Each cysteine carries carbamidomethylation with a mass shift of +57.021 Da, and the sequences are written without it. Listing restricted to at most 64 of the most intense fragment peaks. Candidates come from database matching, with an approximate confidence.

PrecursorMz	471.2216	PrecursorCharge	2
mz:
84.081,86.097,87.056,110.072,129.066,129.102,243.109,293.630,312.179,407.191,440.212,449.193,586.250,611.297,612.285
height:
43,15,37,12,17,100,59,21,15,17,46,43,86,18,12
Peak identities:
- 449.193: y3
- 586.250: y4
- 293.630: y4++
- 407.191: y6++
- 129.066: b2
- 243.109: b3
- 86.097: immonium L/I
- 87.056: immonium N
- 110.072: immonium H
Call: GANIHNCR [confident, 99%]
Formula: C36H60N16O12S; Monoisotopic mass: 940.4297 Da; Bonds covered: 4 of 7; Species: Nasonia vitripennis; Neutral mass: 940.429 Da; Order taken from the database: G1-A2, N6-R8

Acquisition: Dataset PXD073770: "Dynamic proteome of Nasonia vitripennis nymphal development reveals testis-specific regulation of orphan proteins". The sample was taken from Nasonia vitripennis. The proteins had been digested by trypsin. MS/MS acquired on Q Exactive HF.